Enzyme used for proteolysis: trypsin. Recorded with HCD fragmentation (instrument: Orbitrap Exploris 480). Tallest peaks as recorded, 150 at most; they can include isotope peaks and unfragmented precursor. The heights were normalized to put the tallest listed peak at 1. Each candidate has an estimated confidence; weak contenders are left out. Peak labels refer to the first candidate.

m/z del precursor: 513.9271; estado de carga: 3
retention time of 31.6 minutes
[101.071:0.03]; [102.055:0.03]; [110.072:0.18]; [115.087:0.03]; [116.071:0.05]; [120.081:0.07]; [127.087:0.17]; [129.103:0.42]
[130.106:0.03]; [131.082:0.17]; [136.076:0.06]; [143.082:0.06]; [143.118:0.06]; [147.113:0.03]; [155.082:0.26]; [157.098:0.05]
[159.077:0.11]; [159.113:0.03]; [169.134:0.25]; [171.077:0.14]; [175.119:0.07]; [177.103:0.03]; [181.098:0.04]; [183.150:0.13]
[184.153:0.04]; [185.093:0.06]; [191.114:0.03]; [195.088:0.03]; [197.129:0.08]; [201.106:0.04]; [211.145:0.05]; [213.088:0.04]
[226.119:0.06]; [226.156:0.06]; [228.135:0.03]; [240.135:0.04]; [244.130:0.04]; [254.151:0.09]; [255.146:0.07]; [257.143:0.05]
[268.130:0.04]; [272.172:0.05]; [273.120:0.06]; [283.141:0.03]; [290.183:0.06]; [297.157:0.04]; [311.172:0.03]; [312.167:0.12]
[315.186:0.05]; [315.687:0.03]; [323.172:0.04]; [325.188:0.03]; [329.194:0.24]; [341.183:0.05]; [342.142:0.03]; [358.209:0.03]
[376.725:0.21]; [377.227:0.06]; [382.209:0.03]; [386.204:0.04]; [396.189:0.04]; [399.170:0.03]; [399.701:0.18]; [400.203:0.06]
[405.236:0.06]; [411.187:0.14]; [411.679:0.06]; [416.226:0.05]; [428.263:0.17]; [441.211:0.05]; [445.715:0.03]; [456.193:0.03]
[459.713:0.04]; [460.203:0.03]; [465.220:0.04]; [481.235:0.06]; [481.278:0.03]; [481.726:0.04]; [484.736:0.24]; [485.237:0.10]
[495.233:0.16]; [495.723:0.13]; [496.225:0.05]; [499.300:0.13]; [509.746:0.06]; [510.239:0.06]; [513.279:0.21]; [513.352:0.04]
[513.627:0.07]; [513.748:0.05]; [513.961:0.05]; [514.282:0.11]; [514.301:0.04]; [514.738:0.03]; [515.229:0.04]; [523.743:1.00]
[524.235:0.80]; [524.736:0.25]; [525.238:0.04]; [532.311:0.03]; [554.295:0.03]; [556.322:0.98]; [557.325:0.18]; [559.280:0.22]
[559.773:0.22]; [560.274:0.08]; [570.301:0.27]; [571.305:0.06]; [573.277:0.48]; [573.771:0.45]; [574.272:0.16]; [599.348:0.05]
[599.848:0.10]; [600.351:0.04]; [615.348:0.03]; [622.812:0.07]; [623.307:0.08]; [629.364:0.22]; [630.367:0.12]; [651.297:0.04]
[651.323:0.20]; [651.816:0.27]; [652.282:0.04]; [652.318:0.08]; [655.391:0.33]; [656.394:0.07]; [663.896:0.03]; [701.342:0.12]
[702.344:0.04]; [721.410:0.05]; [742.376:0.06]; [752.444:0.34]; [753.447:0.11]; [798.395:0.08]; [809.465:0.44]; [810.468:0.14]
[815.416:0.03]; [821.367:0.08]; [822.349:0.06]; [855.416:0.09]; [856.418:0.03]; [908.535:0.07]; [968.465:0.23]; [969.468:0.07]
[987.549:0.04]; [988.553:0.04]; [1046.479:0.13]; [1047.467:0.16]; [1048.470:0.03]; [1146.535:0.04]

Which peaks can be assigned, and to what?
175.119 is y1; 272.172 is y2; 329.194 is y3; 416.226 is y4; 257.143 is y5(2+); 570.301 is y6; 701.342 is y7; 798.395 is y8; 399.701 is y8(2+); 855.416 is y9; 968.465 is y10; 484.736 is y10(2+); 159.077 is b2; 273.120 is b4; 386.204 is b5; 742.376 is b9; 255.146 is y2-NH3; 312.167 is y3-NH3; 554.295 is b7-H2O; 131.082 is a2; 358.209 is a5; 400.203 is y8(2+) iso1; 485.237 is y10(2+) iso1; 571.305 is y6 iso1; 702.344 is y7 iso1; 856.418 is y9 iso1; 969.468 is y10 iso1

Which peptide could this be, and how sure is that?
SAGGISVP(ox)GPMGPSGPR, 0.90

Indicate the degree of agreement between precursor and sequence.
The mass error is +5.4 ppm, as the calculated m/z is 513.9243.

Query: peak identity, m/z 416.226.
The ion at m/z 416.226 is y4, corresponding to the last 4 residues (SGPR), charge 1+.